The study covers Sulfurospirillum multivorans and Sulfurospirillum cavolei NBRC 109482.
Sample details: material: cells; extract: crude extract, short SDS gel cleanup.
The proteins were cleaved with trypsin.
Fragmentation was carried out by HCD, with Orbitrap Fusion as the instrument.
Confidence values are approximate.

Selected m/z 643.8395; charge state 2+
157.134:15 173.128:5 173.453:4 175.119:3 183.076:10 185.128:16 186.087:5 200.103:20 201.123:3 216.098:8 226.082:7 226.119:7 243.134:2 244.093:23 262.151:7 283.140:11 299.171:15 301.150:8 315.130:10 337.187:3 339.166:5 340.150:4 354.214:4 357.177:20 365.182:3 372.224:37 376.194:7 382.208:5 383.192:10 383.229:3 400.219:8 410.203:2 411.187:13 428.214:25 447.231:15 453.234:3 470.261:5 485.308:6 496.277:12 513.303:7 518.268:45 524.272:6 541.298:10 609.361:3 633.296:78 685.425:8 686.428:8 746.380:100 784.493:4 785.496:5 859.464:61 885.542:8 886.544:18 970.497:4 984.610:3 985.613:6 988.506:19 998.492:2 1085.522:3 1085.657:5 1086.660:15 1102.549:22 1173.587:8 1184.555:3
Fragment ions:
m/z 175.119: y1 +R
m/z 262.151: y2 +S
m/z 376.194: y3 +N
m/z 447.231: y4 +A
m/z 518.268: y5 +A
m/z 633.296: y6 +D
m/z 746.380: y7 +L
m/z 859.464: y8 +L
m/z 988.506: y9 +E
m/z 1102.549: y10 +N
m/z 1173.587: y11 +A
m/z 185.128: b2 +LA
m/z 299.171: b3 +N
m/z 428.214: b4 +E
m/z 541.298: b5 +L
m/z 365.182: y7-NH3 2+
m/z 970.497: y9-H2O
m/z 1085.522: y10-NH3
m/z 410.203: b4-H2O
m/z 411.187: b4-NH3
m/z 524.272: b5-NH3
m/z 157.134: a2
m/z 400.219: a4
m/z 513.303: a5
m/z 186.087: internal AN
m/z 216.098: internal NE-CO
m/z 226.082: internal NE-H2O
m/z 243.134: internal EL
m/z 244.093: internal NE
m/z 315.130: internal ANE
m/z 339.166: internal NEL-H2O
m/z 357.177: internal NEL
m/z 470.261: internal NELL
Shortlist: {"LANELLDAANSR": "high, 99%"}
Modified residues: none
Precursor error: +1.4 ppm
Cleavages seen: 11 of 11
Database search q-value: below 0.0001
Protein: Small ribosomal subunit protein uS7 (rpsG, A0AA86AK67)
Measured neutral mass: 1285.664 Da